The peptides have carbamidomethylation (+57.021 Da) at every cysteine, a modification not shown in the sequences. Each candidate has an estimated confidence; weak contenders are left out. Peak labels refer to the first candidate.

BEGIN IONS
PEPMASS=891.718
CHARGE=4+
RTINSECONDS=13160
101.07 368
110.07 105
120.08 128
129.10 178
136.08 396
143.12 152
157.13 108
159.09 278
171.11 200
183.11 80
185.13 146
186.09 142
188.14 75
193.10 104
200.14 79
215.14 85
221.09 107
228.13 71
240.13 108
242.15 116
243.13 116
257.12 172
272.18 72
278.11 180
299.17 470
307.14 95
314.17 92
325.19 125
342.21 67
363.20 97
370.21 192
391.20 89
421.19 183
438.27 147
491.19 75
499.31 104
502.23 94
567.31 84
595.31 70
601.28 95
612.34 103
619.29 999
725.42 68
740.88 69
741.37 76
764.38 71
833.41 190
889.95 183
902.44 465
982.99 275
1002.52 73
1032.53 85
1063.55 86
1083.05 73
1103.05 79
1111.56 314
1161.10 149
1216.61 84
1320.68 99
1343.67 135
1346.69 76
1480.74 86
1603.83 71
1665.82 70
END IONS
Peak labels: 307.14 -> y2 +CK | 421.19 -> y4 +GG | 619.29 -> y6 +PT | 902.44 -> y9 +PSV | 1343.67 -> y13 | 1480.74 -> y14 +H | 740.88 -> y14++ | 1665.82 -> y16 +NA | 833.41 -> y16++ | 889.95 -> y17++ +I | 982.99 -> y18++ +W | 1032.53 -> y19++ +V | 1083.05 -> y20++ +T | 1111.56 -> y21++ +G | 741.37 -> y21+++ | 1161.10 -> y22++ +V | 171.11 -> b2 +LG | 299.17 -> b3 +Q | 370.21 -> b4 +A | 612.34 -> b6 +LE | 725.42 -> b7 +L | 1002.52 -> b10 +GYG | 129.10 -> y1-H2O | 601.28 -> y6-H2O | 1103.05 -> y21-NH3++ | 1216.61 -> y23-NH3++ | 595.31 -> b6-NH3 | 143.12 -> a2 | 342.21 -> a4 | 157.13 -> internal AL-CO | 185.13 -> internal AL | 186.09 -> internal GQ | 193.10 -> internal GY-CO | 200.14 -> internal QV-CO | 215.14 -> internal LE-CO | 221.09 -> internal GY | 228.13 -> internal QV | 242.15 -> internal LQ | 243.13 -> internal LE | 257.12 -> internal GQA | 278.11 -> internal GYG | 314.17 -> internal ALE | 391.20 -> internal LGYG | 101.07 -> Q immonium | 110.07 -> H immonium | 136.08 -> Y immonium | 159.09 -> W immonium
Potential peptides: {"LGQALELGYGLQVGTVWINAHGLRDPSVPTGGCK": "high"}
Mods: only the fixed ones
Molecular formula: C158H251N45O47S
Bonds covered: 19 of 33
Source protein: Aldehyde dehydrogenase family 16 member A1 (ALDH16A1, Q8IZ83)
Residues: 435-468
Order not shown by the fragments: L1-G2, L5-E6, G8-G10, L11-Q12, N19-A20, G22-D25, P26-V28, P29-T30, C33-K34

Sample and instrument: Sample species: Homo sapiens. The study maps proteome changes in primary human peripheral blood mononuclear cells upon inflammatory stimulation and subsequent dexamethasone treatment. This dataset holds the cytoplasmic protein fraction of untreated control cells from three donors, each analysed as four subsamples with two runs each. The sample: material: peripheral blood mononuclear cells; treatment: untreated control; extract: cytoplasmic proteins; method: LC-MS/MS, Q Exactive. Protease for the digest: trypsin. These are HCD spectra.